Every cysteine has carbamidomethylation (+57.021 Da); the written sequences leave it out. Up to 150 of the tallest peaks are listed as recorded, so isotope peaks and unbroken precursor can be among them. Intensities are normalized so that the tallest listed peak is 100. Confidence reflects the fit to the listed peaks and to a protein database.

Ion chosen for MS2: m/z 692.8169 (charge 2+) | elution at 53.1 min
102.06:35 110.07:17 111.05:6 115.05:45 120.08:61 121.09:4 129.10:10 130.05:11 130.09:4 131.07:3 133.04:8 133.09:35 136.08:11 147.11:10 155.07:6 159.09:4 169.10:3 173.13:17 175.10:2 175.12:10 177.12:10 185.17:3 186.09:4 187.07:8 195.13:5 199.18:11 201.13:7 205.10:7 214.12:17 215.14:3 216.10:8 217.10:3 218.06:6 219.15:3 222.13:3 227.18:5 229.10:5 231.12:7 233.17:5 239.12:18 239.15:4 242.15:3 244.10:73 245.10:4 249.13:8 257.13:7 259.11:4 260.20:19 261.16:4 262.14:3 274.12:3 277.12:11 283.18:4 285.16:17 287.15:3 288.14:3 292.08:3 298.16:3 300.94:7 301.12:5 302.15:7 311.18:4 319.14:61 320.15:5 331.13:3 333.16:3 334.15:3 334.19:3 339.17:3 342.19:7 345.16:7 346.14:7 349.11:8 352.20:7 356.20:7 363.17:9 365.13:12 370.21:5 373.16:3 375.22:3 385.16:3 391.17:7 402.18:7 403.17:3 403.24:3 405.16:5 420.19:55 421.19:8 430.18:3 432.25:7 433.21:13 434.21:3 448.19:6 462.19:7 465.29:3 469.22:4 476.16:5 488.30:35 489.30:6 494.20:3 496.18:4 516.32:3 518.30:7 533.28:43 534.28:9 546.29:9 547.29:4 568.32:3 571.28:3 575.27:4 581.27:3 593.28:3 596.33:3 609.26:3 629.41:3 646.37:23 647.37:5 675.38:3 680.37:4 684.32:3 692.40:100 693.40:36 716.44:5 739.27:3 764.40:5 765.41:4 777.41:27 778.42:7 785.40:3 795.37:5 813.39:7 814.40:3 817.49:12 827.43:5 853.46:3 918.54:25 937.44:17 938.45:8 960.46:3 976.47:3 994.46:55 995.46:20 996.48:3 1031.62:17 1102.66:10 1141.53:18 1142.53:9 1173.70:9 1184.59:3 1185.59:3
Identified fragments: 319.14 y2 +HY | 420.19 y3 +T | 533.28 y4 +I | 646.37 y5 +I | 777.41 y6 +M | 937.44 y7 +C | 469.22 y7(2+) | 994.46 y8 +G | 1141.53 y9 +F | 571.28 y9(2+) | 115.05 b2 +GG | 244.10 b3 +E | 391.17 b4 +F | 448.19 b5 +G | 739.27 b7 +CM | 402.18 y3-18 | 373.16 b4-18 | 430.18 b5-18 | 593.28 b11-18(2+) | 216.10 a3 | 363.17 a4 | 187.07 internal-GE | 199.18 internal-II-28 | 205.10 internal-FG | 215.14 internal-IT | 218.06 internal-GC | 227.18 internal-II | 239.12 internal-TH | 249.13 internal-EF-28 | 259.11 internal-EF-18 | 277.12 internal-EF | 292.08 internal-CM | 334.15 internal-GEF | 334.19 internal-ITH-18 | 349.11 internal-GCM | 352.20 internal-ITH | 365.13 internal-FGC | 462.19 internal-GCMI | 465.29 internal-IITH | 496.18 internal-FGCM | 102.06 Imm-E | 110.07 Imm-H | 120.08 Imm-F | 133.04 Imm-C(cam) | 136.08 Imm-Y | 121.09 Imm-F+i | 217.10 a3+i | 245.10 b3+i | 320.15 y2+i | 421.19 y3+i | 534.28 y4+i | 647.37 y5+i | 778.42 y6+i | 938.45 y7+i | 995.46 y8+i | 1142.53 y9+i
Sequences that fit:
1) GGEFGCMIITHY (almost certain)
Elemental formula: C61H89N15O18S2
Monoisotopic mass: 1383.5951 Da
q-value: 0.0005
Protein match: Fe-S cluster assembly ATPase SufC (sufC, A0A291KH10)
Position in protein: 195-206
Precursor neutral mass: 1383.619 Da
Residues the ladder does not order: H11-Y12

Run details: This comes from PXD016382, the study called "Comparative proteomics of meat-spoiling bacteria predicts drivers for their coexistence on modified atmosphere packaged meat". Enzymatic digestion was performed using trypsin. The instrument in this experiment was Q Exactive HF-X; ions were fragmented by HCD.